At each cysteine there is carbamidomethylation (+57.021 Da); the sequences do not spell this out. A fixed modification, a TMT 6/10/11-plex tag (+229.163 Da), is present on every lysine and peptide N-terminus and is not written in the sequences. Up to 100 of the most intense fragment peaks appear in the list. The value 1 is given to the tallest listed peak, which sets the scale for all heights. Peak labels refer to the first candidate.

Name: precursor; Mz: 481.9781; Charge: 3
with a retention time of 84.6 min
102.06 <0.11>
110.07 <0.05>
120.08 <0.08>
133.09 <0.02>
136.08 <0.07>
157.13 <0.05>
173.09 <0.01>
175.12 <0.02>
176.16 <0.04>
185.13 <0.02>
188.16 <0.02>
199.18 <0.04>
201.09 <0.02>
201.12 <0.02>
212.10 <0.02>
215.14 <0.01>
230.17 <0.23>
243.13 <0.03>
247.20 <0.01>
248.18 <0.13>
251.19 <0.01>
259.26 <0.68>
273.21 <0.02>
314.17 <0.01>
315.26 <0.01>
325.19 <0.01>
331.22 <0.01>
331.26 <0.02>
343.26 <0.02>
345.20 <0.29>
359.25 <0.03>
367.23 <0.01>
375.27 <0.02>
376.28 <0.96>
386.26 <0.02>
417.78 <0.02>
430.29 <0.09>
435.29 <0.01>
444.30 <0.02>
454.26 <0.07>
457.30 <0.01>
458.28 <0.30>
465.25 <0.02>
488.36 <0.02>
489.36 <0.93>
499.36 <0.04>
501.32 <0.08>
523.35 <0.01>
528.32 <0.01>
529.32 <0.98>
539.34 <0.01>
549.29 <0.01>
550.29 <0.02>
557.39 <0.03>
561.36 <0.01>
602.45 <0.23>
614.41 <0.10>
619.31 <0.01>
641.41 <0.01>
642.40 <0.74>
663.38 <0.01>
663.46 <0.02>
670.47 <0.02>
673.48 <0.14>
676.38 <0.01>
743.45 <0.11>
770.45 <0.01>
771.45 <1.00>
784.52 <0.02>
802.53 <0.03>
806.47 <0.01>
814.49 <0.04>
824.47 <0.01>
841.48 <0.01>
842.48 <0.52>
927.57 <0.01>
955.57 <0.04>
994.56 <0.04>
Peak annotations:
* 376.28 = y1
* 489.36 = y2
* 602.45 = y3
* 673.48 = y4
* 802.53 = y5
* 345.20 = b1
* 458.28 = b2
* 529.32 = b3
* 642.40 = b4
* 771.45 = b5
* 842.48 = b6
* 955.57 = b7
* 359.25 = y1-NH3
* 784.52 = y5-H2O
* 824.47 = b6-H2O
* 430.29 = a2
* 501.32 = a3
* 614.41 = a4
* 743.45 = a5
* 814.49 = a6
* 927.57 = a7
* 157.13 = int. IA-CO
* 173.09 = int. EA-CO
* 185.13 = int. IA
* 201.09 = int. EA
* 215.14 = int. LE-CO
* 243.13 = int. LE
* 314.17 = int. ALE
* 102.06 = imm(E)
* 230.17 = cleaved tag
Proposed peptide: DIALEALIK
Probability: 99%
Modifications: only the fixed ones | Elemental formula: C61[13C]8H120N12[15N]2O18 | Theoretical neutral mass: 1442.9114 Da | Explained intensity: 80% | Bond coverage: 8 of 8 | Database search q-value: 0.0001 | Source protein: Probable ribosomal RNA small subunit methyltransferase B (rsmB, P94464) | Observed mass: 1442.912 Da | Stretches of unproven order: none

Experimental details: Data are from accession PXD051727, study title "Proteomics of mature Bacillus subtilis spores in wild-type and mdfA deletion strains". The biological source of the sample is Bacillus subtilis PY79. Recorded for this sample: strain: PY79; material: mature spores; extract: high pH reversed-phase peptide fraction; fraction: 5. Protein cleavage by trypsin. The data come from Orbitrap Fusion.